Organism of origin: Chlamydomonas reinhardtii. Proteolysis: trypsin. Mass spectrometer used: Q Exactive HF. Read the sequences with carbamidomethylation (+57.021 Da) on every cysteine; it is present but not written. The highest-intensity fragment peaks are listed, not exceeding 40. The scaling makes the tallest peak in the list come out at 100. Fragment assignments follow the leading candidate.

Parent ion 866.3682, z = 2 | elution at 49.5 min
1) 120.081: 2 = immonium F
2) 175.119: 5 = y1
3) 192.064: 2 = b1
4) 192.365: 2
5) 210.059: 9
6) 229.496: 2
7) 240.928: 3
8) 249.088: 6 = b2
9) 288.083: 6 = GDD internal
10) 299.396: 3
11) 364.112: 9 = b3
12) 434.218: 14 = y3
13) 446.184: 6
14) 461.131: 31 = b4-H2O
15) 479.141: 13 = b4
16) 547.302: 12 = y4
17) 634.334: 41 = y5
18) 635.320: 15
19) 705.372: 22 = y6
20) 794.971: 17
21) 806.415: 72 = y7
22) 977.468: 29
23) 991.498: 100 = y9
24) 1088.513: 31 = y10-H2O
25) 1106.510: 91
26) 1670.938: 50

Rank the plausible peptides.
[Formyl]-YGDDFDGQTASLCVR, probability 85%

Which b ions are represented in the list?
b1, b2, b3 and b4.

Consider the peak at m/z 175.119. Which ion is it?
For m/z 175.119, the assignment is y1: the last residue (R), charge 1+.

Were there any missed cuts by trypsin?
The peptide contains none.

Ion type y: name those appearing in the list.
y1, y3, y4, y5, y6, y7 and y9.